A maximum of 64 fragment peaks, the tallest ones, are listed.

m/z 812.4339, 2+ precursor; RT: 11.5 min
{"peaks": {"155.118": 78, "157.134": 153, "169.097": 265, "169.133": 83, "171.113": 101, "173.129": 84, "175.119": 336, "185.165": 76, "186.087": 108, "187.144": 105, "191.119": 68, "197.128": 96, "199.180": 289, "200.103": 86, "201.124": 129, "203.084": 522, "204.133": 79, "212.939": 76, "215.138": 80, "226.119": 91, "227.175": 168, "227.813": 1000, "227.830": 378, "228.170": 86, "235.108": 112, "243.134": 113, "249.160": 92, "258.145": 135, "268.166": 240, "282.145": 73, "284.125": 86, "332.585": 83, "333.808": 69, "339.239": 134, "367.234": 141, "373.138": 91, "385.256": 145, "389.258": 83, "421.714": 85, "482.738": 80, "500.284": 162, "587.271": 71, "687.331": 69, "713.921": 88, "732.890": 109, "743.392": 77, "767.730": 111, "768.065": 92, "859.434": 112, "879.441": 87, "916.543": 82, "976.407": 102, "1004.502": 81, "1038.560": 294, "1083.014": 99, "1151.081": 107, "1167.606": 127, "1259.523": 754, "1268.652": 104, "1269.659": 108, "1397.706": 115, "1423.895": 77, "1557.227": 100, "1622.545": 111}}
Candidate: ILETEGGLPVDDLPR (99%)
Modifications: none
Formula: C71H118N18O25
Calculated monoisotopic mass: 1622.8516 Da
Precursor error: +1.0 ppm
Explained intensity: 19%
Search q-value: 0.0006
Observed mass: 1622.853 Da
Residues whose order the peaks leave open: G6-D11, L13-P14
Matched peaks: 175.119 (y(1)); 199.180 (a(2)); 227.175 (b(2)); 385.256 (y(3)); 500.284 (y(4)); 1038.560 (y(10)); 1167.606 (y(11)); 1268.652 (y(12)); 1269.659 (y(12) isotope); 1397.706 (y(13))

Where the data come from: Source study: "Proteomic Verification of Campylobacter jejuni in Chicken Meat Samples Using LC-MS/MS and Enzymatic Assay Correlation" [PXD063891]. Bacterial colonies isolated from retail chicken meat, screened with a chromogenic hippuricase assay for Campylobacter jejuni, were analysed by shotgun proteomics to verify species identity. Isolates with both positive and negative enzymatic results were included. Recorded for this sample: material: bacterial colonies isolated from retail chicken meat; medium: selective agar, microaerobic, 37 °C; extract: whole-cell lysate, in-gel trypsin digest. The peptides result from digestion with trypsin. Note that the instrument was Orbitrap Exploris 240.